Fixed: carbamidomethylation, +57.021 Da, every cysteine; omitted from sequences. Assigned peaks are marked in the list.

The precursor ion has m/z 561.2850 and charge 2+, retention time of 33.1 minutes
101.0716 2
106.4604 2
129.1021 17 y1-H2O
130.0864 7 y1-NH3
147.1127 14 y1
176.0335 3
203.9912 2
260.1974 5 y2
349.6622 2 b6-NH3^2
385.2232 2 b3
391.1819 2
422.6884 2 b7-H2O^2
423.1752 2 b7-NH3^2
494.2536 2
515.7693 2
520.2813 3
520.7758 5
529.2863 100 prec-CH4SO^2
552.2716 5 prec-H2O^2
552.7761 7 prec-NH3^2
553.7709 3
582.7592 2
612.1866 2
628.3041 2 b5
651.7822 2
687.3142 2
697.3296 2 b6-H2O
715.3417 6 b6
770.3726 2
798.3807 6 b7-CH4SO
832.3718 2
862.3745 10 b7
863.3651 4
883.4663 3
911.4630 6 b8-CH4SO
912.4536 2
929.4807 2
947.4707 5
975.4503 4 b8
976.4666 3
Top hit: LRDENSM[Oxidation]LK, 0.99
PTMs: oxidation on M7
Elemental formula: C45H80N14O17S
Theoretical neutral mass: 1120.5547 Da
Intensity explained: 79%
Neutral mass: 1120.555 Da
Order taken from the database: L1-D3, E4-N5

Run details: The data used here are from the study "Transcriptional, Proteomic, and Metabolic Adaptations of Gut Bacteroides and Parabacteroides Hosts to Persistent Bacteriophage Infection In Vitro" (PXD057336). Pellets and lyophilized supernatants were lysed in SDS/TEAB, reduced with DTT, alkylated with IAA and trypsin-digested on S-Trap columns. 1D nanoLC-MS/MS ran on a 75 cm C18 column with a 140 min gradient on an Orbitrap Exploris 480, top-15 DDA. Digestion protease: trypsin. Precursors were fragmented using HCD; instrument: Orbitrap Exploris 480.